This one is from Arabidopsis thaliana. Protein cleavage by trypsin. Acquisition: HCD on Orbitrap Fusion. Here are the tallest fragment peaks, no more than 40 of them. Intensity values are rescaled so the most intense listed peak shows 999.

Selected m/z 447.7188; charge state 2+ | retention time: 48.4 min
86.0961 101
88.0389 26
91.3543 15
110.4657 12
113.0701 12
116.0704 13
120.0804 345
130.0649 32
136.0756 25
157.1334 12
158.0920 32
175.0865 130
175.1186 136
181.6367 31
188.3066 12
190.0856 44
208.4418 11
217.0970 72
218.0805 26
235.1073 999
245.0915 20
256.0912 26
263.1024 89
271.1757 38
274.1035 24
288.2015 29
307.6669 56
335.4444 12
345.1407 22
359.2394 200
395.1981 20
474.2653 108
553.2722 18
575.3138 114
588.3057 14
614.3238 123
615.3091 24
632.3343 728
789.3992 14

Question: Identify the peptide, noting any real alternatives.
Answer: DFGTDALR (near certain)

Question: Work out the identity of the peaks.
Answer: 86.0961 Imm-L/I, 88.0389 a_1, 120.0804 Imm-F, 158.0920 y_1-NH3, 175.1186 y_1, 235.1073 a_2, 245.0915 b_2-H2O, 256.0912 internal-GTD-H2O, 263.1024 b_2, 271.1757 y_2-NH3, 274.1035 internal-GTD, 288.2015 y_2, 307.6669 y_6-H2O^2+, 345.1407 internal-GTDA, 359.2394 y_3, 474.2653 y_4, 575.3138 y_5, 614.3238 y_6-H2O, 615.3091 y_6-NH3, 632.3343 y_6